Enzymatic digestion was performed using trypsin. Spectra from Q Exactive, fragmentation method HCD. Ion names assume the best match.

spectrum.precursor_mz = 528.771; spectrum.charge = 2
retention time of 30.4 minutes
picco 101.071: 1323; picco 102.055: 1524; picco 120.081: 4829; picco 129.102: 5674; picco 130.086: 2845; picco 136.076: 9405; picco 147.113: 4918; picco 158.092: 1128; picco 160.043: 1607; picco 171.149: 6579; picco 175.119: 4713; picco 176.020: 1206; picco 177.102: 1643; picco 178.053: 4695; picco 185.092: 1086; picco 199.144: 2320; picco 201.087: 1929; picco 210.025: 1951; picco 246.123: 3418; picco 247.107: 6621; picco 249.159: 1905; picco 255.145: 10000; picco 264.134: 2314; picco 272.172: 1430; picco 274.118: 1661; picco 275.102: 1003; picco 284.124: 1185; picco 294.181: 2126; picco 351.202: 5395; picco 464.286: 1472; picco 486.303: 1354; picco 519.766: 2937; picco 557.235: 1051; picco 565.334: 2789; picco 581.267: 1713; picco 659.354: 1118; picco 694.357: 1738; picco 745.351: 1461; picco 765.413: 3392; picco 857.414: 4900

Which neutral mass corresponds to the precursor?
1055.527 Da, calculated as (m/z − 1.00728) × 2.

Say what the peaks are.
101.071: a1
102.055: immonium E
120.081: immonium F
129.102: y1-H2O
130.086: y1-NH3
136.076: immonium Y
147.113: y1
264.134: a2
274.118: b2-H2O
275.102: b2-NH3
294.181: y2
351.202: y3
464.286: y4
519.766: parent-H2O²⁺
565.334: y5
745.351: b7-H2O
765.413: y7

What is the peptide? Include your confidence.
* QYAETIGFK [0.99]

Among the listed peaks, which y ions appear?
y1, y2, y3, y4, y5 and y7.

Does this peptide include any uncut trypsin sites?
It has none.

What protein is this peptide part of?
Small ribosomal subunit protein uS14 (BOX15_Mlig001733g2, A0A267G4T4), residues 55 to 63; number of other genes with the same peptide: 3.